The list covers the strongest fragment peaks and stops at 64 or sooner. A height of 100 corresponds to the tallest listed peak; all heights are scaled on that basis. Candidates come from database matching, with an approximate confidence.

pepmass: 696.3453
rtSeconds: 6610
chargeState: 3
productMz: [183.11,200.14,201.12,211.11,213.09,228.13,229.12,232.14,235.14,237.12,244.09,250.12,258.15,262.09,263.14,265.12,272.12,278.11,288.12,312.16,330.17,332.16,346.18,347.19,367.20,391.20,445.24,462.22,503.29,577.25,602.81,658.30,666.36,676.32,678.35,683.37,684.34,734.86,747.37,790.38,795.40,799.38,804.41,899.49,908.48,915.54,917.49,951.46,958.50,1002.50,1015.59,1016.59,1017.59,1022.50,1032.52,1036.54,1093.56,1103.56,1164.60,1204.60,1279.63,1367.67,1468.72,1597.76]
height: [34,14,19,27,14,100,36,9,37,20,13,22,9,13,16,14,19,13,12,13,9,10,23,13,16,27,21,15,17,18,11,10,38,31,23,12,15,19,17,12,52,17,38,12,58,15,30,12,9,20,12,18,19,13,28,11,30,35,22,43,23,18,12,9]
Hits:
- LNYVETYTADIKVDDAEK: firm, 99%
PTMs: none
Backbone bonds with an ion: 14 of 17
Protein match: magnesium chelatase (CT1955, H2VFJ5)
Protein positions: 1159-1176
Species: Chlorobaculum tepidum
Order taken from the database: L1-N2, A16-K18
Fragment assignments: b2 = 228.13, y11 = 1204.60, y7 = 804.41, int YV-CO = 235.14, y10 = 1103.56, y6 = 676.32, y8 = 917.49, y9 = 1032.52, b2-NH3 = 211.11, b3 = 391.20, int NY-CO = 250.12, int TY-CO = 237.12, y13++ = 734.86, y12 = 1367.67, y5 = 577.25, y14++ = 799.38, int YV = 263.14, y12++ = 684.34, y4 = 462.22, int TY = 265.12, a2 = 200.14, y3 = 347.19, int NY = 278.11, y13 = 1468.72, y14-H2O++ = 790.38, int TAD = 288.12, y11++ = 602.81, y6-H2O = 658.30, y2-H2O = 258.15, y3-NH3 = 330.17, y14 = 1597.76
Probable co-eluting peptide: IDAGQLEYSLAGR/2 at m/z 696.86, with b2 = 229.12, y2 = 232.14, y5 = 503.29, y6 = 666.36, y7 = 795.40, y8 = 908.48, y9 = 1036.54, y10 = 1093.56, y11 = 1164.60, y12 = 1279.63

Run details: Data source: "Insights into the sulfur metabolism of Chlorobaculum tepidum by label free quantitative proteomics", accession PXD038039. Sample organism: Chlorobaculum tepidum TLS. Proteolysis was carried out with trypsin. How were the ions fragmented? By HCD.